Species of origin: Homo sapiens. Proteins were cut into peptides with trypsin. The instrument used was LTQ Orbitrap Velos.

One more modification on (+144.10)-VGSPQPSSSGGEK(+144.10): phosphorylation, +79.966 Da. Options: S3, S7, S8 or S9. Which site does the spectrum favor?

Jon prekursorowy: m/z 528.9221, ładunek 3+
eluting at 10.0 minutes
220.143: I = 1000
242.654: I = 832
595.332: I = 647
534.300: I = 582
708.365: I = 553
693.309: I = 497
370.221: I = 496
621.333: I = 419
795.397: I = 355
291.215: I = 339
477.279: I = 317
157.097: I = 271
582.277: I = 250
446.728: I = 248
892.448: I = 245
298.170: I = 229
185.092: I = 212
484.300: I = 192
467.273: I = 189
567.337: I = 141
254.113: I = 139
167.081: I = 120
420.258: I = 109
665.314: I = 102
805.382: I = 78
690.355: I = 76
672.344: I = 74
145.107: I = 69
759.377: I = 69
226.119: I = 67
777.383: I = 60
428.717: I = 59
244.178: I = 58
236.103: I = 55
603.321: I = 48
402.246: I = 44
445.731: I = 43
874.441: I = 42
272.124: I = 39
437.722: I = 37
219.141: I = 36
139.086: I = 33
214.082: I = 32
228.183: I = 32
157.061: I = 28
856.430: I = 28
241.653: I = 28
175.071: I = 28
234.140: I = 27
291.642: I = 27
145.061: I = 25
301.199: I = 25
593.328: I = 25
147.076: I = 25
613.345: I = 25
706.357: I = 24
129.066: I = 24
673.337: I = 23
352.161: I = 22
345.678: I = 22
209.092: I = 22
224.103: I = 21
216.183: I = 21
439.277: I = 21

The ions y8++ at 446.728, b5 at 693.309 and y7 at 795.397 fit S3 and not S7. S3, not S8, is consistent with b5 at 693.309, y6 at 708.365 and y7 at 795.397. y5 at 621.333, b5 at 693.309 and y6 at 708.365 can be matched with the modification on S3, but not with it on S9. The modification is on S3: (+144.10)-VGS(+79.97)PQPSSSGGEK(+144.10).

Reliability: 0.99
Peaks accounted for: 291.215 (y1), 420.258 (y2), 477.279 (y3), 534.300 (y4), 621.333 (y5), 708.365 (y6), 795.397 (y7), 892.448 (y8), 446.728 (y8++), 244.178 (b1), 301.199 (b2), 693.309 (b5), 402.246 (y2-H2O), 603.321 (y5-H2O), 690.355 (y6-H2O), 345.678 (y6-H2O++), 777.383 (y7-H2O), 874.441 (y8-H2O), 437.722 (y8-H2O++), 370.221 (b3-H3PO4), 467.273 (b4-H3PO4), 595.332 (b5-H3PO4), 216.183 (a1), 665.314 (a5), 145.061 (internal SG), 147.076 (internal SS-CO), 157.061 (internal SS-H2O), 157.097 (internal PS-CO), 167.081 (internal PS-H2O), 175.071 (internal SS), 185.092 (internal PS), 226.119 (internal PQ), 254.113 (internal PSS-H2O), 272.124 (internal PSS)